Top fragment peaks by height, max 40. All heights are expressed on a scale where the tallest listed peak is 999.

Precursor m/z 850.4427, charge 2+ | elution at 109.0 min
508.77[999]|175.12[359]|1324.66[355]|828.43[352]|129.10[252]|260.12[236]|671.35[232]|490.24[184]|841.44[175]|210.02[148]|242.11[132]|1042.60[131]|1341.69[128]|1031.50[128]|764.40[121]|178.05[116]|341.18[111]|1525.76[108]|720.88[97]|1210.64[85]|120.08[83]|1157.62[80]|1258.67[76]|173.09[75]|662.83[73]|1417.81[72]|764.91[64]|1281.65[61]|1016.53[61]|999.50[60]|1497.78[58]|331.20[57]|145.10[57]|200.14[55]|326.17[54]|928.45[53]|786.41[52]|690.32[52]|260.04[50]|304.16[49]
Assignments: 175.12: y1, 304.16: y2, 490.24: y3, 690.32: y5, 1016.53: y8, 508.77: y8²⁺, 1341.69: y11, 671.35: y11²⁺, 720.88: y12²⁺, 764.40: y13²⁺, 173.09: b2, 260.12: b3, 1210.64: b12, 1525.76: b14, 928.45: y7-NH3, 999.50: y8-NH3, 1324.66: y11-NH3, 662.83: y11-NH3²⁺, 242.11: b3-H2O, 341.18: b4-H2O, 145.10: a2, 326.17: int PLD
Interpretation: TASVPLDAVRAEWER
Estimated probability: 0.99
Alternative assignments: none in contention
PTMs: none | Molecular formula: C74H118N22O24 | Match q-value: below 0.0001 | From protein: Large ribosomal subunit protein mL38 (MRPL38, Q96DV4) | Position in protein: 127-141 | Protein's organism: Homo sapiens

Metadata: The study's record names Homo sapiens and Mus musculus. Digestion was done with trypsin. Measurements were performed with Q Exactive as the instrument.